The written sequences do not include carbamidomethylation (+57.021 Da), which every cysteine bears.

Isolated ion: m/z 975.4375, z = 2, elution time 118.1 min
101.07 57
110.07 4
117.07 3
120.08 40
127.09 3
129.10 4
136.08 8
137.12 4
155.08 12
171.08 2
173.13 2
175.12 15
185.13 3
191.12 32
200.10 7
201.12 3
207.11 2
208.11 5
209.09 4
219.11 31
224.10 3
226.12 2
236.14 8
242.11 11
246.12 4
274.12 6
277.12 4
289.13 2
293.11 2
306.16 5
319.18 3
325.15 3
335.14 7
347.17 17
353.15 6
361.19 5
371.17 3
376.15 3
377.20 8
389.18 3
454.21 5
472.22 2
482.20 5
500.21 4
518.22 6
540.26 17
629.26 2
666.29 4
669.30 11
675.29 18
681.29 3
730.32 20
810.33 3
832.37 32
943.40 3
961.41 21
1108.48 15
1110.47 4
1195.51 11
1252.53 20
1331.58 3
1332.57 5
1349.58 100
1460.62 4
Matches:
- PRFAQPGSFEYEYAMR selected as M+1: uncertain
- PRFAQ(deam)PGSFEYEYAMR: outside chance
Deamidation and a 13C precursor both add about 1 Da.
Organism: Homo sapiens
Measured neutral mass: 1948.860 Da (M+1 peak)
Marked peaks under the best match: 1349.58 = y_11; 101.07 = imm(Q); 120.08 = imm(F); 191.12 = internal FA-CO; 832.37 = y_6; 219.11 = internal FA; 961.41 = y_7; 1252.53 = y_10; 730.32 = y_12-H2O²⁺; 675.29 = y_11²⁺; 540.26 = y_4; 347.17 = internal FAQ; 1108.48 = y_8; 175.12 = y_1; 155.08 = internal PG; 1195.51 = y_9; 669.30 = y_5; 242.11 = internal PGS; 136.08 = imm(Y); 377.20 = y_3; 200.10 = internal AQ; 518.22 = internal PGSFE; 1332.57 = y_11-H2O iso1; 306.16 = y_2; 1460.62 = y_12-NH3; 666.29 = y_11-H2O²⁺; 277.12 = internal FE; 943.40 = y_7-H2O; 127.09 = internal PG-CO; 389.18 = internal PGSF; 224.10 = internal PGS-H2O; 1331.58 = y_11-H2O; 681.29 = internal PGSFEY; 293.11 = internal EY; 289.13 = y_2-NH3; 226.12 = internal QP

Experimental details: Organism: Homo sapiens. Recorded for this sample: material: breast tumour tissue (FFPE) spiked with super-SILAC mix. Tandem mass spectra were obtained by HCD.